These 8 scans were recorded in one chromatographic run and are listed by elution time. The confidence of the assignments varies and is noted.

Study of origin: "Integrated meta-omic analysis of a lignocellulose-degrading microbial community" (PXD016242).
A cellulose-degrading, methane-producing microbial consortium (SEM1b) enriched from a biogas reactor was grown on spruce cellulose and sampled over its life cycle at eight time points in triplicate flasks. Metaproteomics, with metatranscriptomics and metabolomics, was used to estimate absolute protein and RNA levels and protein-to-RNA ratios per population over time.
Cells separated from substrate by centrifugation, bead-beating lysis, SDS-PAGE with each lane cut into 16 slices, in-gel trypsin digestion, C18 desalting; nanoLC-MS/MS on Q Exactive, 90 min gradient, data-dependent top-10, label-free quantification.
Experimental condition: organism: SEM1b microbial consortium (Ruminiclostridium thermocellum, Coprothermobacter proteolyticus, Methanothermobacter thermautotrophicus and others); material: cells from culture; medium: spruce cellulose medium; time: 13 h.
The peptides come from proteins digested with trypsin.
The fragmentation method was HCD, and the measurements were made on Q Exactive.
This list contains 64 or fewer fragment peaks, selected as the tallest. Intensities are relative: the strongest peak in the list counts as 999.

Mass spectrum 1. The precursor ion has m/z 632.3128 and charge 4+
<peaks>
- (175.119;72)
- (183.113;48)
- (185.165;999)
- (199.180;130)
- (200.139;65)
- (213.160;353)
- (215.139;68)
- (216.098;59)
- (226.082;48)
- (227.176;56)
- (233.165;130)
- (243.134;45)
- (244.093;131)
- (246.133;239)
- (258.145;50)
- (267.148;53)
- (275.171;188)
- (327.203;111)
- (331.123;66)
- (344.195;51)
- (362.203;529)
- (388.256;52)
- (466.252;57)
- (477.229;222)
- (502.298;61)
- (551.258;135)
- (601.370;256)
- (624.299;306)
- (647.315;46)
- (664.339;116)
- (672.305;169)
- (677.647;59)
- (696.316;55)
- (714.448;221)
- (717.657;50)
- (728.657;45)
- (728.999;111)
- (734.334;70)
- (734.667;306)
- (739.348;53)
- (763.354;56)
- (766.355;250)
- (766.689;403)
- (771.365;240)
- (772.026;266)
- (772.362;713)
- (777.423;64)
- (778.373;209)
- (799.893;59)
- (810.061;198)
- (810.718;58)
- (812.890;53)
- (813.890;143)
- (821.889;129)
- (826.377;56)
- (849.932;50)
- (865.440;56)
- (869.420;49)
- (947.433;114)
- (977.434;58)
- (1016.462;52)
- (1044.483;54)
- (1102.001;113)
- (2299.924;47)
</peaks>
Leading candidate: VIINGHEIILNEGDSLFFDSGAK + a potassium ion in place of a proton (+37.956 Da) (site open)
Certainty: about even, 40%
Observed mass: 2525.222 Da
Marked peaks: 185.165 -> a2 | 199.180 -> internal II-CO | 200.139 -> y2-H2O | 213.160 -> b2 | 216.098 -> internal SGA | 226.082 -> internal NE-H2O | 227.176 -> internal II | 244.093 -> internal NE | 258.145 -> y3-NH3 | 275.171 -> y3 | 331.123 -> internal DSGA | 344.195 -> y4-H2O | 362.203 -> y4 | 477.229 -> y5 | 624.299 -> y6 | 696.316 -> y19^3 | 734.334 -> y20^3 | 771.365 -> y7 | 772.026 -> y21^3 | 772.362 -> y21^3 M+1 | 778.373 -> b14^2 | 812.890 -> b15-H2O^2 | 821.889 -> b15^2 | 869.420 -> b16-H2O^2

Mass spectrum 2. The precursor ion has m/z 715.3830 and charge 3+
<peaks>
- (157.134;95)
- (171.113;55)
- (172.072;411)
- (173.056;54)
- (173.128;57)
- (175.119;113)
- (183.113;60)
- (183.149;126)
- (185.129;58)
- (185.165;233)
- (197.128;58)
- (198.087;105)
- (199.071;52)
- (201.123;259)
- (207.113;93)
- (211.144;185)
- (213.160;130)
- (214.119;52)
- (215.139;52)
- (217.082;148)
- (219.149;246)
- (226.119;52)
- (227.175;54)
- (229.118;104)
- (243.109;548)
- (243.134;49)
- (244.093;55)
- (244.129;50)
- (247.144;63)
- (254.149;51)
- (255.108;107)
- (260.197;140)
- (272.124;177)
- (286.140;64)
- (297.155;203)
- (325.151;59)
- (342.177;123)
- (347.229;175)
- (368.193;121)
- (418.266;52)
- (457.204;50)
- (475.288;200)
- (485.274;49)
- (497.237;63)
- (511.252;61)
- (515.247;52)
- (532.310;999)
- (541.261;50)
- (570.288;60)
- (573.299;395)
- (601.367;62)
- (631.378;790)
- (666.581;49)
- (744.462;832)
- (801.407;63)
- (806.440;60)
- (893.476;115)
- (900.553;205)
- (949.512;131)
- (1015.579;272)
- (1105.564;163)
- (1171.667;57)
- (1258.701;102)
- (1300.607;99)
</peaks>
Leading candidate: GNAVDISEVSGVDGVLVGGASLK as its M+1 isotope
Certainty: almost certain, 99%
Mods: none
Chemical formula: C91H155N25O34
Theoretical neutral mass: 2142.1168 Da
Bond coverage: 17 of 22
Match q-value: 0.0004
Taxon: Coprothermobacter proteolyticus
Observed mass: 2143.127 Da (M+1 peak)
Marked peaks: 171.113 -> internal AV | 172.072 -> b2 | 173.056 -> internal DG | 185.165 -> internal VL-CO | 199.071 -> internal SE-H2O | 201.123 -> y4-NH3^2 | 213.160 -> internal VL | 214.119 -> internal VGG | 217.082 -> internal SE | 226.119 -> internal VSG-H2O | 229.118 -> internal DI | 243.109 -> b3 | 244.129 -> internal VSG | 260.197 -> y2 | 272.124 -> internal GVD | 286.140 -> internal AVD | 325.151 -> b4-NH3 | 342.177 -> b4 | 347.229 -> y3 | 418.266 -> y4 | 457.204 -> b5 | 475.288 -> y5 | 532.310 -> y6 | 570.288 -> b6 | 631.378 -> y7 | 744.462 -> y8 | 900.553 -> y10 | 1015.579 -> y11 | 1171.667 -> y13 | 1258.701 -> y14 | 1300.607 -> b14

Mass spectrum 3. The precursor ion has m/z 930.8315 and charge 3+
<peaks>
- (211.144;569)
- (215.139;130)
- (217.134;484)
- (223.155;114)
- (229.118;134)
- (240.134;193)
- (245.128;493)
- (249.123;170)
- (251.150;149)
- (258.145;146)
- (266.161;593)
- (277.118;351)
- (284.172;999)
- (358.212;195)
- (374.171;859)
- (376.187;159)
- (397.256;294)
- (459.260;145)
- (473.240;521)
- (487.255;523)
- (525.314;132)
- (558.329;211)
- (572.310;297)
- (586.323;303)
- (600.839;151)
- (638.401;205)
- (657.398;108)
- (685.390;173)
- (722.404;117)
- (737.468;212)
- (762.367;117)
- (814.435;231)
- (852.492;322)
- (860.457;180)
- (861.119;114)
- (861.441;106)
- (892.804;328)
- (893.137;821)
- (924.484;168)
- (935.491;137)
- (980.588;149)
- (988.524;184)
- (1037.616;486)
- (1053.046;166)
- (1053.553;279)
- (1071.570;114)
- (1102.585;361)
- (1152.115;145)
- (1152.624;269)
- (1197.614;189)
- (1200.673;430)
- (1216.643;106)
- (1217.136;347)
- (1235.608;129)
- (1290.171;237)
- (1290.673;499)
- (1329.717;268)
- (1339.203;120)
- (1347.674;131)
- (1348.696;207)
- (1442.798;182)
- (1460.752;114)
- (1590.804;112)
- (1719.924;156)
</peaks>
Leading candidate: LPFEVVEKEFELEYGKDVLQIHK as its M+1 isotope
Certainty: almost certain, 99%
Mods: none
Chemical formula: C131H201N29O38
Theoretical neutral mass: 2788.4687 Da
Bond coverage: 20 of 22
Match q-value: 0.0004
Taxon: Coprothermobacter proteolyticus
Observed mass: 2789.473 Da (M+1 peak)
Marked peaks: 211.144 -> b2 | 217.134 -> internal PF-CO | 223.155 -> internal IH-CO | 229.118 -> internal EV | 240.134 -> internal EK-H2O | 245.128 -> internal PF | 249.123 -> internal FE-CO | 251.150 -> internal IH | 258.145 -> internal EK | 266.161 -> y2-H2O | 277.118 -> internal FE | 284.172 -> y2 | 358.212 -> b3 | 374.171 -> internal PFE | 376.187 -> internal FEV | 397.256 -> y3 | 459.260 -> a4 | 473.240 -> internal PFEV | 487.255 -> b4 | 525.314 -> y4 | 558.329 -> a5 | 572.310 -> internal PFEVV | 586.323 -> b5 | 600.839 -> y10^2 | 638.401 -> y5 | 657.398 -> a6 | 685.390 -> b6 | 737.468 -> y6 | 814.435 -> b7 | 852.492 -> y7 | 860.457 -> y21^3 | 892.804 -> y22^3 | 893.137 -> y22^3 M+1 | 924.484 -> y15^2 | 980.588 -> y8 | 988.524 -> y16^2 | 1037.616 -> y9 | 1053.046 -> y17^2 | 1053.553 -> b9-H2O | 1071.570 -> b9 | 1102.585 -> y18^2 | 1152.115 -> y19^2 | 1152.624 -> y19^2 M+1 | 1200.673 -> y10 | 1216.643 -> y20^2 | 1217.136 -> y20^2 M+1 | 1290.171 -> y21^2 | 1290.673 -> y21^2 M+1 | 1329.717 -> y11 | 1347.674 -> b11 | 1442.798 -> y12 | 1460.752 -> b12

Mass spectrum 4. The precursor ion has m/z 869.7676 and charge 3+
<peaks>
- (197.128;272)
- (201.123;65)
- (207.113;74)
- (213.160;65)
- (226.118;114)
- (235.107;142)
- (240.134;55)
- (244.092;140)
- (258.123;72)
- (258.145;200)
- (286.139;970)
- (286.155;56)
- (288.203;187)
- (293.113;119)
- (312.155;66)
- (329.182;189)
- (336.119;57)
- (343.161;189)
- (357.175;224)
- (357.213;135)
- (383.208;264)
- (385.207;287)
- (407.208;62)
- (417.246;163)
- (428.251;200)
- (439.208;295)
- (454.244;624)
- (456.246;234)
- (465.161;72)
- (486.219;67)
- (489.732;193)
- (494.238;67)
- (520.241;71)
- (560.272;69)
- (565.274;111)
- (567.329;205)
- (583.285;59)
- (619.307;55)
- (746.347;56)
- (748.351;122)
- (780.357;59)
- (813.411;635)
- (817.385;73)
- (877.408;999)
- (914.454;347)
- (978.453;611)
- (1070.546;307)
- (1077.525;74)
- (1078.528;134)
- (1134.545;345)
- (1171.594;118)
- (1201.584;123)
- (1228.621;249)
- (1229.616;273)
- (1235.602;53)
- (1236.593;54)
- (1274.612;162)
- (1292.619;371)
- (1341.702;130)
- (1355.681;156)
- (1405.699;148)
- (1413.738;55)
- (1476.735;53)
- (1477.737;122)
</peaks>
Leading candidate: GDIVAYEPVWAIGTGVTPTM(ox)DEIR as its M+1 isotope
Certainty: almost certain, 99%
Mods: oxidation on M20
Chemical formula: C116H180N28O38S
Theoretical neutral mass: 2605.2734 Da
Bond coverage: 16 of 23
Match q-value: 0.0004
Taxon: Coprothermobacter proteolyticus
Observed mass: 2606.281 Da (M+1 peak)
Marked peaks: 197.128 -> internal PV | 201.123 -> internal VT | 207.113 -> internal AY-CO | 213.160 -> internal IV | 235.107 -> internal AY | 258.123 -> y4-NH3^2 | 258.145 -> a3 | 286.139 -> b3 | 286.155 -> internal VW | 288.203 -> y2 | 293.113 -> internal YE | 329.182 -> internal IGTG | 357.213 -> a4 | 383.208 -> internal PVW | 385.207 -> b4 | 407.208 -> y7-CH4SO^2 | 417.246 -> y3 | 428.251 -> a5 | 439.208 -> y7^2 | 454.244 -> internal PVWA | 456.246 -> b5 | 489.732 -> y8^2 | 567.329 -> internal PVWAI | 619.307 -> b6 | 748.351 -> b7 | 780.357 -> y6 | 813.411 -> y7-CH4SO | 877.408 -> y7 | 914.454 -> y8-CH4SO | 978.453 -> y8 | 1070.546 -> y10-CH4SO | 1077.525 -> y9 | 1078.528 -> y9 M+1 | 1134.545 -> y10 | 1171.594 -> y11-CH4SO | 1201.584 -> b11 | 1228.621 -> y12-CH4SO | 1229.616 -> y12-CH4SO M+1 | 1235.602 -> y11 | 1274.612 -> y12-H2O | 1292.619 -> y12 | 1341.702 -> y13-CH4SO | 1405.699 -> y13 | 1476.735 -> y14 | 1477.737 -> y14 M+1

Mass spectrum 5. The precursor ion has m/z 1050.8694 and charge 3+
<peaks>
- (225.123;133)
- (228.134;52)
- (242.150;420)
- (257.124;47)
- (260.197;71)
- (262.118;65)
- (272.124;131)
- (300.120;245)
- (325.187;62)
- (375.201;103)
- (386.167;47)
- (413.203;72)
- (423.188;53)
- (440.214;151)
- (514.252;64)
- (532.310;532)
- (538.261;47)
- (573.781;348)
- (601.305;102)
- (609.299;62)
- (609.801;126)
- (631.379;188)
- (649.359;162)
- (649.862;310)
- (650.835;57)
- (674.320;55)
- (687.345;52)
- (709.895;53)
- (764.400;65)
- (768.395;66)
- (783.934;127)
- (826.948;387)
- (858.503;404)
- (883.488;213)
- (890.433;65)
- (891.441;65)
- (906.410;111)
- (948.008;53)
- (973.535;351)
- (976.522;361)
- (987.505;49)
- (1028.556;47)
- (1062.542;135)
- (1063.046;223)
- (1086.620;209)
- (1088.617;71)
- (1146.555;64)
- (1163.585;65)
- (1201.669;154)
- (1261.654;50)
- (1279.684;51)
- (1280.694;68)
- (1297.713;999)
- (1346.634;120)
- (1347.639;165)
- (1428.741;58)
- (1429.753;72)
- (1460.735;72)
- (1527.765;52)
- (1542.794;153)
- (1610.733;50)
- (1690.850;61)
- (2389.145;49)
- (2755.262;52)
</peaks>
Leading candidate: IQYGGSVNAANAAELFNMPNIDGGLVGGASLK as its M+2 isotope
Certainty: highly likely, 90%
Mods: none
Chemical formula: C137H218N38O45S
Theoretical neutral mass: 3147.5659 Da
Bond coverage: 13 of 31
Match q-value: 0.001
Taxon: Acetivibrio thermocellus
Observed mass: 3149.586 Da (M+2 peak)
Marked peaks: 225.123 -> b2-NH3 | 228.134 -> internal NI | 242.150 -> b2 | 257.124 -> internal NAA | 260.197 -> y2 | 262.118 -> internal FN | 272.124 -> internal AAE | 325.187 -> internal PNI | 375.201 -> internal LFN | 386.167 -> internal NAAE | 440.214 -> internal PNID | 532.310 -> y6 | 631.379 -> y7 | 649.359 -> y14^2 | 649.862 -> y14^2 M+1 | 687.345 -> b7-H2O | 858.503 -> y10 | 890.433 -> b9 | 891.441 -> b9 M+1 | 973.535 -> y11 | 1086.620 -> y12 | 1146.555 -> b12 | 1280.694 -> y14-NH3 | 1297.713 -> y14 | 1346.634 -> b14 | 1347.639 -> b14 M+1 | 1428.741 -> y15 | 1429.753 -> y15 M+1 | 1542.794 -> y16

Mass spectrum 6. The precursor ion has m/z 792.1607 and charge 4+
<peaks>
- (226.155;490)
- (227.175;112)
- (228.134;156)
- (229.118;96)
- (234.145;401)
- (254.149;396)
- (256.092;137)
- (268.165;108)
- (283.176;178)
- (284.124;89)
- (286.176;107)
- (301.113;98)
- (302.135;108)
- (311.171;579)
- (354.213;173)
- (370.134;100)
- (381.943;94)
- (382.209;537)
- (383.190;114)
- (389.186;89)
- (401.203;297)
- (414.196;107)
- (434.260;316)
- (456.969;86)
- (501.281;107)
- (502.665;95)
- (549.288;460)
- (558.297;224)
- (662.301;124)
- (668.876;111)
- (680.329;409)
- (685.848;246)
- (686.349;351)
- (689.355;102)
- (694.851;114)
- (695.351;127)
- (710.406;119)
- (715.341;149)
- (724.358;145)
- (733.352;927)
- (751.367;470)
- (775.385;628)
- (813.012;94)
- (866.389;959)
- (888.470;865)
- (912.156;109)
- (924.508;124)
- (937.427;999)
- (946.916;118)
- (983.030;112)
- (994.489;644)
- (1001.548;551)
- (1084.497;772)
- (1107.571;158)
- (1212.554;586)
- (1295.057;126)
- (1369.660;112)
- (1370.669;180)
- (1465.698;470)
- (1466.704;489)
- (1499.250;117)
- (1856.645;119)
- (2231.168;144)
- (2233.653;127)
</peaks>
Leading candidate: TTSDKELILNADSVVLPGVGAFADAMDSLSK as its M+1 isotope
Certainty: almost certain, 99%
Mods: none
Chemical formula: C137H226N34O49S
Theoretical neutral mass: 3163.5959 Da
Bond coverage: 16 of 30
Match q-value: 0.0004
Taxon: Acetivibrio thermocellus
Observed mass: 3164.614 Da (M+1 peak)
Marked peaks: 227.175 -> internal LI | 228.134 -> internal LN | 234.145 -> y2 | 254.149 -> internal PGV | 268.165 -> internal LPG | 284.124 -> internal DSV-H2O | 286.176 -> internal SVV | 301.113 -> internal NAD | 302.135 -> internal DSV | 311.171 -> internal PGVG | 382.209 -> internal PGVGA | 401.203 -> internal DSVV | 414.196 -> internal LNAD | 434.260 -> y4 | 501.281 -> b9^2 | 549.288 -> y5 | 558.297 -> b10^2 | 662.301 -> b6 | 680.329 -> y6 | 685.848 -> b13-H2O^2 | 686.349 -> b13-H2O^2 M+1 | 694.851 -> b13^2 | 695.351 -> b13^2 M+1 | 724.358 -> y15-H2O^2 | 733.352 -> y15^2 | 751.367 -> y7 | 775.385 -> b7 | 866.389 -> y8 | 888.470 -> b8 | 937.427 -> y9 | 1001.548 -> b9 | 1084.497 -> y10 | 1212.554 -> y12 | 1370.669 -> b13-H2O | 1465.698 -> y15 | 1466.704 -> y15 M+1

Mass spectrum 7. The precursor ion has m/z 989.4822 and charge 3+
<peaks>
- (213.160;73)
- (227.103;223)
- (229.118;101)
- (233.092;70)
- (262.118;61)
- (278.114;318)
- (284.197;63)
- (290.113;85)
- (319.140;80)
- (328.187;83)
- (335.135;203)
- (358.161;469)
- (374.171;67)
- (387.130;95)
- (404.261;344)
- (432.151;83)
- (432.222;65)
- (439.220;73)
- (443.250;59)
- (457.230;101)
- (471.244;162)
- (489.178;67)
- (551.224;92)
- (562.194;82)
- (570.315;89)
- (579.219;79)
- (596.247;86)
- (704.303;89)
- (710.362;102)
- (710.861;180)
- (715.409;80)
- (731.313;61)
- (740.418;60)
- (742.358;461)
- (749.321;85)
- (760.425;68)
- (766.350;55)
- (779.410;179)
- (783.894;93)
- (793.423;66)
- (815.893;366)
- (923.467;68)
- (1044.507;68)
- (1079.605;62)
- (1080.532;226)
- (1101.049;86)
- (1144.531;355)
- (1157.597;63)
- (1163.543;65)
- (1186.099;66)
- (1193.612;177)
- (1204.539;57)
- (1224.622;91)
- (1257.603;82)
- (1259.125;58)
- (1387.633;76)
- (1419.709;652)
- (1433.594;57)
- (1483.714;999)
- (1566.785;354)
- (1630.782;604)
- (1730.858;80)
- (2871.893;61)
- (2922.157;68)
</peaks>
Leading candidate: GNYNFGLLEDLVFPEISYDM(ox)IDKTR as its M+1 isotope
Certainty: highly likely, 90%
Mods: oxidation on M20
Chemical formula: C134H201N31O43S
Theoretical neutral mass: 2964.4215 Da
Bond coverage: 10 of 24
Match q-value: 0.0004
Taxon: Coprothermobacter proteolyticus
Observed mass: 2965.425 Da (M+1 peak)
Marked peaks: 213.160 -> internal LV | 227.103 -> internal PE | 229.118 -> internal DL | 262.118 -> internal NF | 278.114 -> internal NY | 284.197 -> internal GLL | 319.140 -> internal NFG | 328.187 -> internal DLV | 335.135 -> b3 | 358.161 -> internal LED | 374.171 -> internal FPE | 404.261 -> y3 | 432.151 -> b4-NH3 | 432.222 -> internal NFGL | 457.230 -> internal EDLV | 471.244 -> internal LLED | 579.219 -> b5-NH3 | 596.247 -> b5 | 710.362 -> y12-CH4SO^2 | 710.861 -> y12-CH4SO^2 M+1 | 715.409 -> y6-CH4SO | 742.358 -> y12^2 | 749.321 -> b7-NH3 | 766.350 -> b7 | 779.410 -> y6 | 783.894 -> y13-CH4SO^2 | 815.893 -> y13^2 | 1080.532 -> y9-CH4SO | 1144.531 -> y9 | 1193.612 -> y10-CH4SO | 1257.603 -> y10 | 1259.125 -> y21^2 | 1387.633 -> b24-NH3^2 | 1419.709 -> y12-CH4SO | 1483.714 -> y12 | 1566.785 -> y13-CH4SO | 1630.782 -> y13

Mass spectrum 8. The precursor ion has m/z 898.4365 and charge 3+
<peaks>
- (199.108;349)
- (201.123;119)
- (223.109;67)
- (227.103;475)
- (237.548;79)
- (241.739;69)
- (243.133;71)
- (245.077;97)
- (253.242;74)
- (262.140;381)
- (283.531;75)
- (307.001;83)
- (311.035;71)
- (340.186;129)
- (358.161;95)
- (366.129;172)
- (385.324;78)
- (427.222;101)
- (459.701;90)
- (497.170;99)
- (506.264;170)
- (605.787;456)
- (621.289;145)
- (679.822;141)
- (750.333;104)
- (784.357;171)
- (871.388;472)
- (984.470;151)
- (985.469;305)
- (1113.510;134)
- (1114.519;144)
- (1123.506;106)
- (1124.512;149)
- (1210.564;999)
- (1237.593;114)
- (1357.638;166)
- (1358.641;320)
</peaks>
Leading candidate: GNYNFGLLEDLVFPEISYDMIDK as its M+1 isotope
Certainty: highly likely, 90%
Mods: none
Chemical formula: C124H182N26O39S
Theoretical neutral mass: 2691.2778 Da
Bond coverage: 10 of 22
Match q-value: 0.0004
Taxon: Coprothermobacter proteolyticus
Observed mass: 2692.288 Da (M+1 peak)
Marked peaks: 199.108 -> internal PE-CO | 201.123 -> internal IS | 227.103 -> internal PE | 243.133 -> internal LE | 245.077 -> internal ED | 262.140 -> y2 | 340.186 -> internal PEI | 358.161 -> internal LED | 366.129 -> internal SYD | 427.222 -> internal PEIS | 497.170 -> internal SYDM | 506.264 -> y4 | 605.787 -> y10^2 | 621.289 -> y5 | 784.357 -> y6 | 871.388 -> y7 | 984.470 -> y8 | 985.469 -> y8 M+1 | 1113.510 -> y9 | 1114.519 -> y9 M+1 | 1123.506 -> b10 | 1124.512 -> b10 M+1 | 1210.564 -> y10 | 1357.638 -> y11 | 1358.641 -> y11 M+1